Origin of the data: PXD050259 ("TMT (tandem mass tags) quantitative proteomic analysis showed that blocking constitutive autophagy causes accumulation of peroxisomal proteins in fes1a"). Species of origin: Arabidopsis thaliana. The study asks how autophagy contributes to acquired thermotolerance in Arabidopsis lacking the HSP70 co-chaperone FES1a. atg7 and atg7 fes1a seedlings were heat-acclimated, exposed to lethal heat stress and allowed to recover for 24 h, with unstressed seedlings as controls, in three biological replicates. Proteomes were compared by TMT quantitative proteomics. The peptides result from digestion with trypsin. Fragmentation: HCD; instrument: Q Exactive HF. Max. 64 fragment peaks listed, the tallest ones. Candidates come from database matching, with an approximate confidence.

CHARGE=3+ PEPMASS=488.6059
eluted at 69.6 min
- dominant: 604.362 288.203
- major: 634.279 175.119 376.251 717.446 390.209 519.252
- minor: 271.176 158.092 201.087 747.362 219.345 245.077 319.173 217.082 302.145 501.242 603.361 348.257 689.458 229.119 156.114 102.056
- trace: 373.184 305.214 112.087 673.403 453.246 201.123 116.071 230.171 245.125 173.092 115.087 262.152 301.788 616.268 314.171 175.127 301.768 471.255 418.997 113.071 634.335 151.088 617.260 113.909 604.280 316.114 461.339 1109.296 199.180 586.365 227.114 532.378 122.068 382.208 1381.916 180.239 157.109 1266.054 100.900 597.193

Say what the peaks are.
{"102.056": "E immonium", "112.087": "R-17 immonium", "157.109": "y1-18", "158.092": "y1-17", "173.092": "internal EA-28", "175.119": "y1", "201.087": "internal EA", "201.123": "internal ID-28", "217.082": "internal DE-28", "229.119": "internal ID", "245.077": "internal DE", "245.125": "y2-17", "262.152": "y2", "302.145": "y3-17", "305.214": "tag ion", "316.114": "internal DEA", "319.173": "y3", "348.257": "a1", "373.184": "y4-17", "376.251": "b1", "390.209": "y4", "461.339": "a2", "501.242": "y5-18", "519.252": "y5", "604.362": "b3", "616.268": "y6-18", "634.279": "y6", "717.446": "b4", "747.362": "y7"}

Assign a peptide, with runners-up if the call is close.
(+304.21)-AIDLIDEAGSR
Assignment confidence: 99%